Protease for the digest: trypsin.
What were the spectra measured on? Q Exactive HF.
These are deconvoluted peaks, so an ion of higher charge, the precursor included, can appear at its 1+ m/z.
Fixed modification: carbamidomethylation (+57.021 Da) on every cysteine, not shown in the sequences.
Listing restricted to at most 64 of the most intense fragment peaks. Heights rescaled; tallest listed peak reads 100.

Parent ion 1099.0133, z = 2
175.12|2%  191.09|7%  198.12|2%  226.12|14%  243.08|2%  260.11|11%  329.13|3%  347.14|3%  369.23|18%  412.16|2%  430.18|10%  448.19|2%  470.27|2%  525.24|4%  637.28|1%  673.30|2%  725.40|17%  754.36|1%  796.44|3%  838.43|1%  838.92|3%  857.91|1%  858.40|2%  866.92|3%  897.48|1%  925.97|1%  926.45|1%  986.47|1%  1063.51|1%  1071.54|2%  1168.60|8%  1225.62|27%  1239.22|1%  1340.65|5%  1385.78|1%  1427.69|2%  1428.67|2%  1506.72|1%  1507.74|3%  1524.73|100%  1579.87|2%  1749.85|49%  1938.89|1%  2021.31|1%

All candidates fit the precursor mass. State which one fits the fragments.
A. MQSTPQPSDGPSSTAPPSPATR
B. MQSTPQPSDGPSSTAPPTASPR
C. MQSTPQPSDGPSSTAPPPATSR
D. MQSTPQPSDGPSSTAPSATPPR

D, peptide MQSTPQPSDGPSSTAPSATPPR. b and y ions matched to peaks: 15 for A, 15 for B, 15 for C and 17 for D.

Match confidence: 99%
Fragment annotation: y1 175.12 | int(PQ-CO) 198.12 | int(PQ) 226.12 | b2-NH3 243.08 | b2 260.11 | b3-H2O 329.13 | b3 347.14 | y3 369.23 | b4-H2O 430.18 | b4 448.19 | y4 470.27 | int(PQPSD) 525.24 | b6 673.30 | y7 725.40 | y16-NH3++ 754.36 | y8 796.44 | y18-NH3++ 866.92 | y9 897.48 | y11 1071.54 | y12 1168.60 | y13 1225.62 | y14 1340.65 | y15 1427.69 | y16-H2O 1506.72 | y16 1524.73 | y18 1749.85